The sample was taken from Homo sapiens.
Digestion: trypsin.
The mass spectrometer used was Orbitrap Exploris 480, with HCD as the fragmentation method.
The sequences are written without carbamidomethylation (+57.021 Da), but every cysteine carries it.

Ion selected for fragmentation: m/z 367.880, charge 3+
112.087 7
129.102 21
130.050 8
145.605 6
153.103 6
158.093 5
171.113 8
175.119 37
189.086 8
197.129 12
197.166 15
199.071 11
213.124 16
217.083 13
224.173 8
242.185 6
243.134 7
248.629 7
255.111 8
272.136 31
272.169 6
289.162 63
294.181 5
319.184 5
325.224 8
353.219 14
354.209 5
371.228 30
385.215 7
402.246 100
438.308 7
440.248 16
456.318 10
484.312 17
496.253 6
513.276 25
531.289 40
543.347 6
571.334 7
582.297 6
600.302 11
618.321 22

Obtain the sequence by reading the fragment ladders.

The precursor's neutral mass is 1100.618 Da, given m/z 367.880 and charge 3+.

y series from the C-terminal end, starting value H2O + H+ (19.018):
y1 175.119: +156.101 = R
y2 289.162: +114.043 = N
y3 402.246: +113.084 = L/I
y4 531.289: +129.043 = E
y5 618.321: +87.032 = S
From: last y ion; to: whole peptide (MH+); difference: 483.30 = residues not identified by this step

b ions, from the N-terminus, starting at a proton (1.007):
b2 242.185: +241.178 = a gap, perhaps K + L/I
b3 371.228: +129.043 = E
b4 484.312: +113.084 = L/I

Sequence with mass gaps: <gap 241.178>ELSELNR. I and L are not distinguished.

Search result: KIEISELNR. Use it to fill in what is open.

KI weighs 241.179, for the gap of 241.178.
Whole peptide: calculated 1100.619 Da, measured 1100.618.

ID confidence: confident
Assigned peaks:
112.09	imm R-NH3
158.09	y(1)-NH3
175.12	y(1)
189.09	internal SE-CO
199.07	internal SE-H2O
217.08	internal SE
224.17	b(2)-H2O
242.19	b(2)
243.13	internal IE
272.14	y(2)-NH3
289.16	y(2)
353.22	b(3)-H2O
371.23	b(3)
385.22	y(3)-NH3
402.25	y(3)
456.32	a(4)
484.31	b(4)
513.28	y(4)-H2O
531.29	y(4)
618.32	y(5)